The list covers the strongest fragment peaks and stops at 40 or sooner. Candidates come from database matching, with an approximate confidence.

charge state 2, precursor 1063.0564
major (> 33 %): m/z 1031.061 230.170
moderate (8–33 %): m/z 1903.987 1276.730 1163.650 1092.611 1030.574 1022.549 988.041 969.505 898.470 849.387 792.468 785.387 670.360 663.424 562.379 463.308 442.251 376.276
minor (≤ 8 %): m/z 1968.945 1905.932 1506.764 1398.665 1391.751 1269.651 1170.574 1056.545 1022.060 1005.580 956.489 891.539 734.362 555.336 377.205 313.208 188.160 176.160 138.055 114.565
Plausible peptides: {"[TMT6plex]-M[Oxidation]EIDDLASNVETVSK[TMT6plex]": "firm"}
Mods: a TMT 6/10/11-plex tag on the N-terminus, oxidation on M1 and a TMT 6/10/11-plex tag on K15 | Molecular formula: C84[13C]8H155N19[15N]2O33S | Calculated mass: 2124.1026 Da | Error: -2.0 ppm | Matched intensity: 78% | Bond coverage: 12 of 14 | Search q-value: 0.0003 | Protein match: Myosin-2 (MYH2, Q9UKX2) | Species: Homo sapiens | Neutral mass: 2124.098 Da | Order not shown by the fragments: E2-D4
Peak assignments: {"tag ion": 230.170, "y1": 376.276, "b1": 377.205, "b2-64": 442.251, "y2": 463.308, "b3-64": 555.336, "y3": 562.379, "y4": 663.424, "b4-64": 670.360, "b4": 734.362, "b5-64": 785.387, "y5": 792.468, "b5": 849.387, "y6": 891.539, "b6-64": 898.470, "b7-64": 969.505, "y7": 1005.580, "precursor-64^2+": 1031.061, "b8-64": 1056.545, "y8": 1092.611, "y9": 1163.650, "b10-64": 1269.651, "y10": 1276.730, "y11": 1391.751}

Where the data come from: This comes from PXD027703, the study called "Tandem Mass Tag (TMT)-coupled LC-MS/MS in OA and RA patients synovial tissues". The sample analysed here came from Homo sapiens. Quantitative proteomics comparing synovial tissue from rheumatoid arthritis and osteoarthritis patients undergoing joint replacement. Patient samples were pooled into three groups per disease, TMT-labelled, combined into one multiplex and fractionated by high pH reversed phase; each run is one fraction of the mixed sample. Sample conditions: run type: fraction series; material: synovial tissue; mixed groups: rheumatoid arthritis pools and osteoarthritis pools; extract: high pH reversed-phase peptide fraction. The protein sample was treated with trypsin for digestion. The instrument in this experiment was Q Exactive; ions were fragmented by HCD.